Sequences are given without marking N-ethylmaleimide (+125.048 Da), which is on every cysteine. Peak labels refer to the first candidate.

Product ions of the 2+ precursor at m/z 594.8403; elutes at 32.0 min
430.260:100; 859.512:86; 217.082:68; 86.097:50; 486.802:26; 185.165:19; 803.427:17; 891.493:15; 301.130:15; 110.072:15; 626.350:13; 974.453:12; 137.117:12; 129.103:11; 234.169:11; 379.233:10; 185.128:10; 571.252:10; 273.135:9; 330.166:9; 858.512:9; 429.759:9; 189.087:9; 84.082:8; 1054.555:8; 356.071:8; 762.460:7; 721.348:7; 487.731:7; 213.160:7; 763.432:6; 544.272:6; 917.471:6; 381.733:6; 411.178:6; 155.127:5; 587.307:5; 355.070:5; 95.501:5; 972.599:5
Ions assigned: 86.097: Imm-L/I; 185.128: y1; 189.087: a2; 217.082: b2; 234.169: PK(+8) internal; 330.166: b3; 381.733: y6²⁺; 430.260: y7²⁺; 486.802: y8²⁺; 626.350: y5; 762.460: y6; 859.512: y7; 972.599: y8
ID: SEIPK(+8)QEALR(+10)
Reliability: near certain
Monoisotopic mass: 1187.6629 Da
Intensity explained: 61%
Backbone bonds with an ion: 5 of 9
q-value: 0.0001
From protein: JIL-1 anchoring and stabilizing protein, isoform A (Jasper, Q9VAA9)
Protein positions: 296-305
Organism: Drosophila melanogaster
Precursor neutral mass: 1187.666 Da

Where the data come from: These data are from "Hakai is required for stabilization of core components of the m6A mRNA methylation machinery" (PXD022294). Species: Drosophila melanogaster. Sample conditions: strain: S2R+; material: cells; silac mix: Hakai knockdown (heavy) vs lacZ control knockdown (light), forward. Proteins were cut into peptides with trypsin. Precursors were fragmented using HCD; instrument: Q Exactive Plus.